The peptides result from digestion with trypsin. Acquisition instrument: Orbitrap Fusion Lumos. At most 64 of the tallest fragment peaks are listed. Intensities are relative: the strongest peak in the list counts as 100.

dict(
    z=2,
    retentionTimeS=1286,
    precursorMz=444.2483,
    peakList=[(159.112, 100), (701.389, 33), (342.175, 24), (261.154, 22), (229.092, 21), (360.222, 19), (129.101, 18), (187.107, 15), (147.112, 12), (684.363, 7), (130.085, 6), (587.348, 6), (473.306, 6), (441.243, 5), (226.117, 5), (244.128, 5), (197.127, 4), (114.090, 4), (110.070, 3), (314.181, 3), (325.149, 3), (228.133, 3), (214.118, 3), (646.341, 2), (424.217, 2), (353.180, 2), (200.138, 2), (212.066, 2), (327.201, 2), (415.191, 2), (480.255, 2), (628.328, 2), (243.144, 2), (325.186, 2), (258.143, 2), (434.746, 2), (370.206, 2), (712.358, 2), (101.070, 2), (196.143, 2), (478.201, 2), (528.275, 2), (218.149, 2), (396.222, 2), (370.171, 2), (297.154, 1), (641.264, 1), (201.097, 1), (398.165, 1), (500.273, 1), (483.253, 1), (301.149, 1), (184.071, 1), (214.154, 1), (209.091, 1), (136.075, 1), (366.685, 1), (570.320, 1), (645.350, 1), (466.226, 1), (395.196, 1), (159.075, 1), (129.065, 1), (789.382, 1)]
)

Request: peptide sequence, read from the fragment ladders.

The precursor ion (m/z 444.2483, charge 2+) has a neutral mass of 886.482 Da.

y ions in order from the C-terminus, measured from water plus a proton (19.018):
y1 147.112: +128.094 = K
y2 261.154: +114.042 = N
y3 360.222: +99.068 = V
y4 473.306: +113.084 = L/I
y5 587.348: +114.042 = N
y6 701.389: +114.041 = N
Beyond the last y ion, up to the whole peptide (MH+): 186.10 = possibly S + V

b fragments, read from the N-terminus, starting with one proton (1.007):
b2 187.107: +186.100 = possibly S + V
b3 301.149: +114.042 = N
b4 415.191: +114.042 = N
b5 528.275: +113.084 = L/I
Subtract the last b ion from the whole peptide (MH+, less water): 341.20 = a stretch of undetermined residues

From these steps alone: [186.100]NNLVNK. Read L as L or I.

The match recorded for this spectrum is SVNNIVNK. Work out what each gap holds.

186.100 = SV (calculated 186.100)
Calculated mass 886.487 Da; observed 886.482 Da.

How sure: very high
Assignments:
- 159.112: a2
- 701.389: y6
- 342.175: NNI internal
- 261.154: y2
- 229.092: NN internal
- 360.222: y3
- 129.101: y1-H2O
- 187.107: b2
- 147.112: y1
- 684.363: y6-NH3
- 130.085: y1-NH3
- 587.348: y5
- 473.306: y4
- 441.243: VNNI internal
- 244.128: y2-NH3
- 228.133: NI internal
- 214.118: VN internal
- 200.138: NI-CO internal
- 327.201: NIV internal
- 415.191: b4
- 243.144: y2-H2O
- 528.275: b5
- 201.097: NN-CO internal
- 398.165: b4-NH3
- 301.149: b3
- 570.320: y5-NH3